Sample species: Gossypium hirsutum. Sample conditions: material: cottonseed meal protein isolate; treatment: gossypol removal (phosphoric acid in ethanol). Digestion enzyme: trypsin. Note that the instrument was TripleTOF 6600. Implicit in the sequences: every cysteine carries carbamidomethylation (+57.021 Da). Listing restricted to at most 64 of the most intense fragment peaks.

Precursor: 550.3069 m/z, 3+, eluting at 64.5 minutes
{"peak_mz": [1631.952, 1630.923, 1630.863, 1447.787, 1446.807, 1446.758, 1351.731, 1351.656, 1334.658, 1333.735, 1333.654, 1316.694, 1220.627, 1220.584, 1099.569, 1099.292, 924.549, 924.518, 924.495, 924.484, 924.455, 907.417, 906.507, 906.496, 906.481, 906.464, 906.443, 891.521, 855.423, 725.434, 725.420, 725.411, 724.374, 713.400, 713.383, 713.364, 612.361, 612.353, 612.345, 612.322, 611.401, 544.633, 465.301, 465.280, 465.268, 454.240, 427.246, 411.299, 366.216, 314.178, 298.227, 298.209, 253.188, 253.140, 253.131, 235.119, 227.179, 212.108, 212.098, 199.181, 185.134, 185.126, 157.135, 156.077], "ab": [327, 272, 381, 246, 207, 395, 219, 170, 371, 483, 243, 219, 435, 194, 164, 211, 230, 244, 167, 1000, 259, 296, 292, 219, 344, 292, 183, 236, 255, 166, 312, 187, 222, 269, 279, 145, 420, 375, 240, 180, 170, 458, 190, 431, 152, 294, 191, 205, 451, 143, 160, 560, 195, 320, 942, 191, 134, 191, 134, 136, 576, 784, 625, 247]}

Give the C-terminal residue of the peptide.
H = histidine.

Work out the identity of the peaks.
156.077 is y1; 157.135 is a2; 185.126 is b2; 235.119 is y2-H2O; 253.131 is y2; 298.209 is b3; 366.216 is y3; 411.299 is b4; 454.240 is y8-NH3++; 465.280 is y4; 544.633 is parent-NH3+++; 612.353 is y5; 713.400 is y6; 724.374 is y13-NH3++; 725.420 is b7; 906.481 is y8-H2O; 924.495 is y8; 1220.627 is y11-H2O; 1334.658 is y12-NH3; 1446.758 is y13-H2O

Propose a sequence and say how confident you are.
IAILEANPNTFVLPH [firm, 99%]